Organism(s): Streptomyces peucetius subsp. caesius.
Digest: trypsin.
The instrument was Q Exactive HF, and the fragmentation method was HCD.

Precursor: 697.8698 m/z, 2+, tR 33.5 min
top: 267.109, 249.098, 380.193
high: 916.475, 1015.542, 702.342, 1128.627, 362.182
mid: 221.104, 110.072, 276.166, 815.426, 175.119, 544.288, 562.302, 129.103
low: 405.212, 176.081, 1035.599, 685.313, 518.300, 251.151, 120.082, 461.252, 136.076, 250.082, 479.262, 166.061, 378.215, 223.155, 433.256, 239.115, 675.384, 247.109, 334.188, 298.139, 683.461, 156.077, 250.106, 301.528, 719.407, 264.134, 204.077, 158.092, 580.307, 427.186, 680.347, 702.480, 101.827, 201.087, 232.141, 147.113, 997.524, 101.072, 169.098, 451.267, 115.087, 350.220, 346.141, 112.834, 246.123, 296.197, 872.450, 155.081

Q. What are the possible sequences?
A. EHLVTLPAEETR [0.99]

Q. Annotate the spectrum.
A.
110.072 immonium H
158.092 y1-NH3
169.098 int PA
175.119 y1
201.087 int AE
223.155 int HL-CO
239.115 a2
249.098 b2-H2O
251.151 int HL
267.109 b2
276.166 y2
298.139 int PAE
350.220 int HLV
362.182 b3-H2O
380.193 b3
405.212 y3
427.186 int PAEE
451.267 a4
461.252 b4-H2O
479.262 b4
562.302 b5-H2O
580.307 b5
675.384 b6-H2O
685.313 y6-NH3
702.342 y6
815.426 y7
916.475 y8
997.524 y9-H2O
1015.542 y9
1128.627 y10

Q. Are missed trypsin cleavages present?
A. Count: 0.

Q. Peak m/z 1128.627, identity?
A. The identity of the m/z 1128.627 peak is y10: the last 10 residues (LVTLPAEETR), charge 1+.

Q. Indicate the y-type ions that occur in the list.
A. y1, y2, y3, y6, y7, y8, y9 and y10.

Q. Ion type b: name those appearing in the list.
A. b2, b3, b4 and b5.